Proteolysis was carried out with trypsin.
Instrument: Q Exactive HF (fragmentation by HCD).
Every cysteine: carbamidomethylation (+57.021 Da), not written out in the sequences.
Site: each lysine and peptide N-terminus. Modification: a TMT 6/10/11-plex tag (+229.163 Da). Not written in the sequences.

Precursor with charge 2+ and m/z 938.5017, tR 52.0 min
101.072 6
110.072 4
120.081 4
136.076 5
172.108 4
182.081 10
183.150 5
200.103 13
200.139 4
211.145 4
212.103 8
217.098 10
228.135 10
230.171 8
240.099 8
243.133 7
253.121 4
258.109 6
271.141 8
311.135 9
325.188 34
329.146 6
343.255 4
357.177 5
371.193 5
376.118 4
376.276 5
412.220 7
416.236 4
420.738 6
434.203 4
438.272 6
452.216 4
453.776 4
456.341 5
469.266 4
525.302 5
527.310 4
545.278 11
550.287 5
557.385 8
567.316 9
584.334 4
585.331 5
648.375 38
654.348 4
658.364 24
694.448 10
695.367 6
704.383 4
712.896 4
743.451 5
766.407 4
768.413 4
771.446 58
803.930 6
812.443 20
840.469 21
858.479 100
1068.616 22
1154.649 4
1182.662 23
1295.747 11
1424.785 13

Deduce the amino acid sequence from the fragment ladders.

The precursor, m/z 938.5017 with charge state 2+, has neutral mass 1874.989 Da.

y ladder, starting at 19.018 for water plus a proton, read from the C-terminus:
y1 182.081: +163.063 = Y
y2 253.121: +71.040 = A
y4 452.216: +199.095 = a gap that may be A + Q (this step gives no order)
Intact peptide (MH+) less the final y ion: 1423.78 = a gap (residues unknown)

Reading the b ions from the N-terminus, with a proton (1.007) as the start:
b? 416.236: +415.229 = a gap that may be W, or A + D, or E + G, after taking off the terminal +229.16 (this step gives no order)
b? 545.278: +129.042 = E
b? 658.364: +113.086 = L/I
b? 771.446: +113.082 = L/I
b? 858.479: +87.033 = S
b? 1068.616: +210.137 = a gap that may be L/I + P (this step gives no order)
b? 1182.662: +114.046 = N
b? 1295.747: +113.085 = L/I
b? 1424.785: +129.038 = E

Reading, N- to C-terminus: [415.229]ELLS[210.137]NLE[199.095]AY (unresolved stretches are given as masses). Any L could be I.

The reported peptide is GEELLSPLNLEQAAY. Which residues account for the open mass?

Gap 415.229 -> (tmt)-GE (415.227)
Gap 210.137 -> PL (210.137)
Gap 199.095 -> QA (199.096)
The peptide's calculated mass is 1874.983 Da.

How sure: almost certain
Fragment ions:
mz,ion
101.072,immonium Q
136.076,immonium Y
172.108,internal QA-CO
182.081,y1
183.150,internal PL-CO
200.103,internal QA
200.139,internal LN-CO
211.145,internal PL
228.135,internal LN
230.171,cleaved tag
240.099,internal EQ-H2O
243.133,internal EL
253.121,y2
258.109,internal EQ
271.141,internal QAA
311.135,internal EQA-H2O
325.188,internal PLN
329.146,internal EQA
357.177,internal NLE
371.193,internal LEQ
412.220,internal SPLN
416.236,b2
434.203,y4-H2O
438.272,internal PLNL
452.216,y4
545.278,b3
567.316,internal PLNLE
658.364,b4
743.451,a5
771.446,b5
840.469,b6-H2O
858.479,b6
1068.616,b8
1182.662,b9
1295.747,b10
1424.785,b11